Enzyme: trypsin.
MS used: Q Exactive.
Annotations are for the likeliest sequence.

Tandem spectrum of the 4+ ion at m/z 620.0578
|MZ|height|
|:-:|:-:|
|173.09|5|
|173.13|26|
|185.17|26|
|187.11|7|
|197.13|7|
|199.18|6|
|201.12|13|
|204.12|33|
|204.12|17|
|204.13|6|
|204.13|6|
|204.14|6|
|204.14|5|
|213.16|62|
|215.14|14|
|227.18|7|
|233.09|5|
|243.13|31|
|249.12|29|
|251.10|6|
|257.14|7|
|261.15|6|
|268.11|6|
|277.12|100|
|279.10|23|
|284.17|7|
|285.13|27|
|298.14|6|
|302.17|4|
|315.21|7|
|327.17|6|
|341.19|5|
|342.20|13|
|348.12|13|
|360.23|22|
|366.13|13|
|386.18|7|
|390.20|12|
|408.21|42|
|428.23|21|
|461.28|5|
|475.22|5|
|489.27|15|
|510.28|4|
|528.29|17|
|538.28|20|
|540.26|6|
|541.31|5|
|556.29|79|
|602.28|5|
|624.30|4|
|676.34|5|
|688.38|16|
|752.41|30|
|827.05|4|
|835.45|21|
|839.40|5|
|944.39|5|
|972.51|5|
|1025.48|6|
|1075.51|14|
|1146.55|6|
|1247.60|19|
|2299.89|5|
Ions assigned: y2 +HK (284.17); y3 +G (341.19); y4 +S (428.23); y5 +I (541.31); y6 +F (688.38); y7 +F (835.45); y8 +H (972.51); y9 +C (1075.51); y10 +A (1146.55); y11 +T (1247.60); y11^2 (624.30); b2 +FH (285.13); b3 +T (386.18); b5 +GL (556.29); b6^2 +P (327.17); b7 +V (752.41); b5-H2O (538.28); a2 (257.14); a5 (528.29); int SIT (302.17); int YDS-H2O (348.12); int YDS (366.13); int PVYD (475.22)
Shortlist:
* FHTGLPVYDSITACHFFISGHK, 0.99
Modified residues: none
Chemical formula: C116H165N29O30S
Precursor error: +0.9 ppm
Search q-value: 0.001
Order not fixed by the main ion series: F1-H2, G4-L5, Y8-I11, H21-K22